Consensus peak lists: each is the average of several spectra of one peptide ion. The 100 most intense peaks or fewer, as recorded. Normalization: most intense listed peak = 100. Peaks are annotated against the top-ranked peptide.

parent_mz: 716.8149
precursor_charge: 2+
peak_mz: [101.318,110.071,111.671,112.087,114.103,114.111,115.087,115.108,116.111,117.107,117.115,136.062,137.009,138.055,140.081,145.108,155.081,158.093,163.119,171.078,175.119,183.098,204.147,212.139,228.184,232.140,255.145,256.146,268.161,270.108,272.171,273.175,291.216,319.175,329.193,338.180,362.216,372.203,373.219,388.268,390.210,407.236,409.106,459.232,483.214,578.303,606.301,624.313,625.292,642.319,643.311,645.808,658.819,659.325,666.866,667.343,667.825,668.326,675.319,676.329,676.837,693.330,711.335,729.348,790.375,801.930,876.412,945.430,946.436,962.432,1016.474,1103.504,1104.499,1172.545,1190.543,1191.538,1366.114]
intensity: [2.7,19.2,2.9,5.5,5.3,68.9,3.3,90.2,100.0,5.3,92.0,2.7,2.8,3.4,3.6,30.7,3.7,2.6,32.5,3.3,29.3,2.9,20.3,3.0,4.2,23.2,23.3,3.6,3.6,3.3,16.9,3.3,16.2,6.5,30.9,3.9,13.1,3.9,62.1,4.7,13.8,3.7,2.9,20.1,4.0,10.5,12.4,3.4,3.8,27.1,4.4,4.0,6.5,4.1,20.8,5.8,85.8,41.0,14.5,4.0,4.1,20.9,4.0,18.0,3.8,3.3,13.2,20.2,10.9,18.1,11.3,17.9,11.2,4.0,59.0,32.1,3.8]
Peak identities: 116.11 (reporter ion); 117.12 (reporter ion); 115.11 (reporter ion); 667.83 (precursor-H3PO4^2); 114.11 (reporter ion); 373.22 (y3); 668.33 (precursor-H3PO4^2 isotope); 145.11 (tag ion); 175.12 (y1); 642.32 (y6); 255.15 (y2-NH3); 232.14 (b1); 693.33 (b6-H3PO4); 204.15 (a1); 945.43 (y9-H3PO4); 459.23 (b4-H3PO4); 962.43 (b9-H3PO4); 729.35 (y7); 1103.50 (y11-H3PO4); 272.17 (y2); 390.21 (b3); 876.41 (y8); 362.22 (a3); 606.30 (b5-H3PO4); 1016.47 (y10-H3PO4); 1104.50 (y11-H3PO4 isotope); 946.44 (y9-H3PO4 isotope); 319.18 (b2); 112.09 (R-NH3 immonium); 114.10 (reporter ion); 117.11 (reporter ion); 711.34 (y7-H2O); 372.20 (b3-H2O); 790.38 (b7-H3PO4); 625.29 (y6-NH3); 155.08 (int(PG)); 256.15 (y2-NH3 isotope); 624.31 (y6-H2O); 270.11 (int(PGD)); 273.18 (y2 isotope); 158.09 (y1-NH3)
Proposed peptide: (itraq4)-SSAS(ph)FSPGDTPR (confidence 95%)
Modifications: an iTRAQ 4-plex tag on the N-terminus and phosphorylation on S4 | Chemical formula: C54[13C]3H90N16[15N]O24P | Calculated mass: 1431.6153 Da | Explained intensity: 74% | Backbone bonds with an ion: 9 of 11 | Source protein: Coiled-coil domain-containing protein 88B (Ccdc88b, Q4QRL3)

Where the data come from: Source organism: Mus musculus. Peptide fragmentation: HCD.